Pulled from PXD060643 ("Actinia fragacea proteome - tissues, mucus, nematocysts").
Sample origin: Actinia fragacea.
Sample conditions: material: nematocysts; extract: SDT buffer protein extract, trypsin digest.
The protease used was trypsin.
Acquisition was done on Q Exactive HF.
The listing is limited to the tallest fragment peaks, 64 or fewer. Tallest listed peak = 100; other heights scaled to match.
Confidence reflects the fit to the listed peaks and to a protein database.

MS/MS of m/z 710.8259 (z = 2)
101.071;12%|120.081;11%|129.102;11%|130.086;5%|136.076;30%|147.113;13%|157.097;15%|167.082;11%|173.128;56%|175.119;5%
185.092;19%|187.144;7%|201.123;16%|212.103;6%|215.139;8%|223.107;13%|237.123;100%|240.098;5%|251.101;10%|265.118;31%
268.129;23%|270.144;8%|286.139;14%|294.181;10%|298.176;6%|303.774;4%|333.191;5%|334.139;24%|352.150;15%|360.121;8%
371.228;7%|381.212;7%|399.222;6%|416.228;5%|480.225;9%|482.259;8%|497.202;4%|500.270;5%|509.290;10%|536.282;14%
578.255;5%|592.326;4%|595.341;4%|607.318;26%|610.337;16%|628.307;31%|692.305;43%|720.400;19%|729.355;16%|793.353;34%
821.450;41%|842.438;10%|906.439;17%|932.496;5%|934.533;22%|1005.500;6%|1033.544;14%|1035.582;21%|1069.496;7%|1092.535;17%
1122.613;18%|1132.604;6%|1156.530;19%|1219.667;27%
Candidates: {"TYSYLTPDM(ox)WK": 0.99}
Modifications: oxidation on M9
Theoretical neutral mass: 1419.6381 Da
Mass error: -0.6 ppm
Intensity explained: 46%
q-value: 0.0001
From protein: Small ribosomal subunit protein uS5 (LOC116291172, A0A6P8HCJ6)
Residues: 231-241
Order not fixed by the main ion series: T1-Y2, P7-D8
Peak annotations: 147.113 is y1, 333.191 is y2, 480.225 is y3, 692.305 is y5, 793.353 is y6, 906.439 is y7, 1069.496 is y8, 1156.530 is y9, 265.118 is b2, 352.150 is b3, 129.102 is y1-H2O, 130.086 is y1-NH3, 416.228 is y3-CH4SO, 628.307 is y5-CH4SO, 729.355 is y6-CH4SO, 842.438 is y7-CH4SO, 1005.500 is y8-CH4SO, 1092.535 is y9-CH4SO, 334.139 is b3-H2O, 497.202 is b4-H2O, 237.123 is a2, 360.121 is int(PDM(ox)), 136.076 is immonium Y
Likely interfering peptide: TVPSTLTIANQFK (2+, m/z 710.40): 201.123 is b2, 294.181 is y2, 298.176 is b3, 536.282 is y4, 607.318 is y5, 720.400 is y6, 821.450 is y7, 934.533 is y8, 1035.582 is y9, 1122.613 is y10, 1219.667 is y11